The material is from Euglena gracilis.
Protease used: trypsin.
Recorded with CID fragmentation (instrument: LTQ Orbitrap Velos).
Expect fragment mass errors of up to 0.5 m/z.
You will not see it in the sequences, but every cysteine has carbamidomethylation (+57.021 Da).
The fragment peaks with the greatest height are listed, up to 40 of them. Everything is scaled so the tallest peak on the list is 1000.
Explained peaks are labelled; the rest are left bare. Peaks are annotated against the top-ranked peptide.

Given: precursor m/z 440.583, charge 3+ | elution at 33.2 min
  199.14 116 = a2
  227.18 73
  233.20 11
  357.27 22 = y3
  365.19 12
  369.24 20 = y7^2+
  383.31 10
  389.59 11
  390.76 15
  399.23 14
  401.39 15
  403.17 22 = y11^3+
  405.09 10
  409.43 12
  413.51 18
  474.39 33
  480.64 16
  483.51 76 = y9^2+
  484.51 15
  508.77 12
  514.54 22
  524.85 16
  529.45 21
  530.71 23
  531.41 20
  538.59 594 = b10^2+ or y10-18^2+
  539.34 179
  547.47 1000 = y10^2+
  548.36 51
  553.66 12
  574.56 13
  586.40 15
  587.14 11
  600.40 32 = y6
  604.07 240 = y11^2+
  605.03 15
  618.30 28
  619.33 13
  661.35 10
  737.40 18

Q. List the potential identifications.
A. LLQEVHGGELPK (99%)

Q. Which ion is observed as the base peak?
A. The annotation at m/z 547.47 is y10^2+, which stands for the last 10 residues (QEVHGGELPK), charge 2+.

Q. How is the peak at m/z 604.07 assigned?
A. The peak at m/z 604.07 is assigned to y11^2+, which represents the last 11 residues (LQEVHGGELPK), charge 2+.

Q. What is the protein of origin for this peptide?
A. Small ribosomal subunit protein eS1 (A0A7L5NWN2), residues 226 to 237.

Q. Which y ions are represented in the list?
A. y3, y6, y7, y9, y10 and y11.